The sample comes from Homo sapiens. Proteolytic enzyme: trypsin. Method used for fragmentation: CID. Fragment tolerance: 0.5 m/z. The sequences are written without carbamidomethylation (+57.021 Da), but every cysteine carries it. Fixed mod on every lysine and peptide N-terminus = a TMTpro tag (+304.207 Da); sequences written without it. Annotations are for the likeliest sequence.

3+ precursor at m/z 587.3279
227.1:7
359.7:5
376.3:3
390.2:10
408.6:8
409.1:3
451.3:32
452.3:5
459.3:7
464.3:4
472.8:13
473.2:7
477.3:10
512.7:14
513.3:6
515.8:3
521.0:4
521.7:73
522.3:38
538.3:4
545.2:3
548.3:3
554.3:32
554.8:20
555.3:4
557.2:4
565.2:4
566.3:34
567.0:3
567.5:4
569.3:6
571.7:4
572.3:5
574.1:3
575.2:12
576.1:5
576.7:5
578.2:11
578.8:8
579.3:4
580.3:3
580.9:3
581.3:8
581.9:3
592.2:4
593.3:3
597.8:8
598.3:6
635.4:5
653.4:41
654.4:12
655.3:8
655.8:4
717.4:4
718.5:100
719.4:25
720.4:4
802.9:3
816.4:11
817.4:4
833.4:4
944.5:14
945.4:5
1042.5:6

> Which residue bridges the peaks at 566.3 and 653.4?
Delta = 87.1; match: serine (S) (residue mass 87.0).

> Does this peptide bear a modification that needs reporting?
Negative.

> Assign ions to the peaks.
451.3 (y1 +K), 566.3 (y2 +D), 653.4 (y3 +S), 816.4 (y4 +Y), 1042.5 (y6 +PE), 521.7 (y6^2), 376.3 (b1 +A), 477.3 (b2 +T), 718.5 (b4 +LQ), 944.5 (b6 +PE), 472.8 (b6^2), 554.3 (b7^2 +Y), 597.8 (b8^2 +S), 548.3 (y2-H2O), 635.4 (y3-H2O), 512.7 (y6-H2O^2), 459.3 (b2-H2O), 408.6 (b5^2 or y4^2), 452.3 (y1 iso1), 654.4 (y3 iso1), 719.4 (b4 iso1), 817.4 (y4 iso1)

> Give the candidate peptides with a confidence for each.
1. ATLQPEYSDK 99%

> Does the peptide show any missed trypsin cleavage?
None.

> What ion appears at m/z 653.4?
The peak at m/z 653.4 is the ion y3, which here means the last 3 residues (SDK), charge 1+.

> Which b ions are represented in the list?
b1, b2, b4, b6, b7 and b8.